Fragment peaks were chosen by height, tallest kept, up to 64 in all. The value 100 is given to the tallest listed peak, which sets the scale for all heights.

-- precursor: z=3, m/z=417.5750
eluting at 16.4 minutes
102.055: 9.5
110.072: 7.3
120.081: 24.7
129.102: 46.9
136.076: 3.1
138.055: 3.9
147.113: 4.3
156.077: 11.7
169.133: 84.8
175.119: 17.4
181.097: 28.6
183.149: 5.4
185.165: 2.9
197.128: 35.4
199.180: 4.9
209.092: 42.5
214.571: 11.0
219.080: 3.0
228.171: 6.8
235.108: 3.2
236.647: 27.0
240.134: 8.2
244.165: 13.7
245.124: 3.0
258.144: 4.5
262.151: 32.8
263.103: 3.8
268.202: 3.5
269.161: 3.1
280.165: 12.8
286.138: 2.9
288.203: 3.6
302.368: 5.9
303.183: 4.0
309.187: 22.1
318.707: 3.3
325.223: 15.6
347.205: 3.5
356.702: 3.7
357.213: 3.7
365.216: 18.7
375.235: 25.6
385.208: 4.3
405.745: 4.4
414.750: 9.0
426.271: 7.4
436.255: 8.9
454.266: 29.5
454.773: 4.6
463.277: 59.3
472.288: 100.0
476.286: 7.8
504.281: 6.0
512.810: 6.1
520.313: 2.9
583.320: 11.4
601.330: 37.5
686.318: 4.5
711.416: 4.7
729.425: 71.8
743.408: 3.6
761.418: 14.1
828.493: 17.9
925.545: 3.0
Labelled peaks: [(175.119, "y1"), (262.151, "y2"), (375.235, "y3"), (472.288, "y4"), (236.647, "y4^2+"), (601.330, "y5"), (729.425, "y6"), (365.216, "y6^2+"), (828.493, "y7"), (414.750, "y7^2+"), (925.545, "y8"), (463.277, "y8^2+"), (309.187, "y8^3+"), (512.810, "y9^2+"), (245.124, "y2-17"), (583.320, "y5-18"), (711.416, "y6-18"), (356.702, "y6-17^2+"), (405.745, "y7-18^2+"), (209.092, "b2-18"), (504.281, "b5-18"), (761.418, "b7-18"), (102.055, "a1"), (169.133, "int(PV-28)"), (197.128, "int(PV)"), (228.171, "int(VK)"), (240.134, "int(KE-18)"), (258.144, "int(KE)"), (325.223, "int(PVK)"), (357.213, "int(VKE)"), (454.266, "int(PVKE)")]
Best match: EPVPVKEPLSR (0.99)
Error: +0.1 ppm
Explained intensity: 74%
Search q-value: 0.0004
Measured neutral mass: 1249.703 Da
Order not shown by the fragments: E1-P2

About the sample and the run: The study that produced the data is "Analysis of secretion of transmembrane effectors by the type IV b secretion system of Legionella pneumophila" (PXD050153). Species of origin: Legionella pneumophila. The enzyme used for digestion was trypsin. The peptide ions were fragmented by HCD; the mass spectrometer was Q Exactive.